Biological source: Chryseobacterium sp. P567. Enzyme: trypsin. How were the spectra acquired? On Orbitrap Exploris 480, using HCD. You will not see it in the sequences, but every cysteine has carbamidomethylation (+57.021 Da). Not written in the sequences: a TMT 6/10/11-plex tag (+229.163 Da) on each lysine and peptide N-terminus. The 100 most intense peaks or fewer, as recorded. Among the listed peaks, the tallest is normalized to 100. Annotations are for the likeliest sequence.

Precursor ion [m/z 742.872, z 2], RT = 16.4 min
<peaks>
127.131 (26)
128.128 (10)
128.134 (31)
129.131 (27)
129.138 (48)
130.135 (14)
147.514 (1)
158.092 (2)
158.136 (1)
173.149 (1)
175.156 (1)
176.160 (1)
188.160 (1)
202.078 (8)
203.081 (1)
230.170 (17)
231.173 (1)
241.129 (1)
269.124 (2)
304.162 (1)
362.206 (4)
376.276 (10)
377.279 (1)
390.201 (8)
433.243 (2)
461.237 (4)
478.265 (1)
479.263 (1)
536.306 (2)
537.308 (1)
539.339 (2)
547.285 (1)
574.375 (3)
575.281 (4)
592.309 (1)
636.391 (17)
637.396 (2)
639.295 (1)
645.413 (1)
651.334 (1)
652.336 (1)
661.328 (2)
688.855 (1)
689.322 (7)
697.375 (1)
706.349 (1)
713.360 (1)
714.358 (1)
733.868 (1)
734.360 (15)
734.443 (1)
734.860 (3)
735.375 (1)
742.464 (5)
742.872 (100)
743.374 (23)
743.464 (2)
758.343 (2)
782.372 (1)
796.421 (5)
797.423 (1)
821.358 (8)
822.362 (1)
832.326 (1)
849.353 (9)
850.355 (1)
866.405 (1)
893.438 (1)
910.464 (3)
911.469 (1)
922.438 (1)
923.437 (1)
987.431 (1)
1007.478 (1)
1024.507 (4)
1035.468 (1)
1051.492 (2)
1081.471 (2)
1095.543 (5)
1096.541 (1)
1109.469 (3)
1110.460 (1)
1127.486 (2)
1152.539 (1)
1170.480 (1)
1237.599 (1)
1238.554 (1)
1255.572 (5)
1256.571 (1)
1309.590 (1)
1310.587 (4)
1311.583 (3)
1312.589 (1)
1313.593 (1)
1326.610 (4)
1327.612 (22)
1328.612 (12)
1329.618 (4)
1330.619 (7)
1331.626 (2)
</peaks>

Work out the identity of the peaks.
* 376.276 = y1 +K
* 539.339 = y2 +Y
* 636.391 = y3 +P
* 796.421 = y4 +C
* 910.464 = y5 +N
* 1024.507 = y6 +N
* 1095.543 = y7 +A
* 390.201 = b1 +C
* 461.237 = b2 +A
* 575.281 = b3 +N
* 689.322 = b4 +N
* 849.353 = b5 +C
* 1109.469 = b7 +PY
* 893.438 = y5-NH3
* 1007.478 = y6-NH3
* 832.326 = b5-NH3
* 362.206 = a1
* 433.243 = a2
* 547.285 = a3
* 661.328 = a4
* 821.358 = a5
* 1081.471 = a7
* 733.868 = precursor-H2O^2
* 734.360 = precursor-NH3^2
* 742.872 = precursor^2
* 230.170 = whole tag
* 127.131 = reporter ion
* 128.128 = reporter ion
* 128.134 = reporter ion
* 129.131 = reporter ion
* 129.138 = reporter ion
* 130.135 = reporter ion
* 231.173 = whole tag+i
* 377.279 = y1+i
* 637.396 = y3+i
* 734.860 = precursor-NH3^2+i
* 743.374 = precursor^2+i
* 797.423 = y4+i
* 822.362 = a5+i
* 850.355 = b5+i
* 911.469 = y5+i
* 1096.541 = y7+i

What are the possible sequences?
CANNCPYK
Match confidence: 0.99

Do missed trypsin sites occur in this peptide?
It has none.

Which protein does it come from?
4Fe-4S dicluster domain-containing protein (EU348_18225, A0A411DRM4, Chryseobacterium indologenes), residues 885 to 892; the same sequence is also encoded elsewhere (other genes: 5).